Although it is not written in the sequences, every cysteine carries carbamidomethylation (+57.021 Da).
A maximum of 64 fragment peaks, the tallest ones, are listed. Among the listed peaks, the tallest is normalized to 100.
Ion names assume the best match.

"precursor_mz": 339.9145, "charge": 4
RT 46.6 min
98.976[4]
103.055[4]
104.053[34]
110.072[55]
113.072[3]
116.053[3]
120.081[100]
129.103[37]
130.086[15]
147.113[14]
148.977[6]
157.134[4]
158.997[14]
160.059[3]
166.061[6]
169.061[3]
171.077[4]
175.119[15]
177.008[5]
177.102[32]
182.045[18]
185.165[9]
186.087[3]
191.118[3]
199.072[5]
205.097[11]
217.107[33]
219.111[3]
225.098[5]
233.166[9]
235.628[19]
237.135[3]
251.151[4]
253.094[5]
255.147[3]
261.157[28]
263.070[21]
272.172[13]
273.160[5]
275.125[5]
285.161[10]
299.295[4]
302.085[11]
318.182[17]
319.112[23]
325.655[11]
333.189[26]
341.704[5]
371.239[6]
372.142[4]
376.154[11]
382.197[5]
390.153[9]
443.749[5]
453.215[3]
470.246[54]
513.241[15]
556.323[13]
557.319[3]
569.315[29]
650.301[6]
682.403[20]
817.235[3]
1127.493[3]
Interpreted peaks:
y1 147.11
y2 261.16
y4 513.24
y5 650.30
y5++ 325.66
y6++ 382.20
b2 263.07
b3 376.15
y1-H2O 129.10
y1-NH3 130.09
b2-CH4SO 199.07
internal HHD 390.15
M immonium 104.05
H immonium 110.07
F immonium 120.08
Possible peptides:
1. DM(ox)LAFIHHDNK (0.90)
2. DM(ox)LAFIHHNDK (0.10)
Chemical formula: C59H89N17O18S
Share of listed intensity explained: 42%
Bonds covered: 7 of 10
Protein's organism: Helicobacter pylori
Another precursor seems to contribute: MGFLVHSAR (3+, m/z 339.85): y1 175.12, y3 333.19, y4 470.25, y5 569.32, y6 682.40

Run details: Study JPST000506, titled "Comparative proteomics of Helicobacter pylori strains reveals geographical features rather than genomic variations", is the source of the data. Recorded for this sample: organism: Helicobacter pylori. The sample was digested using trypsin.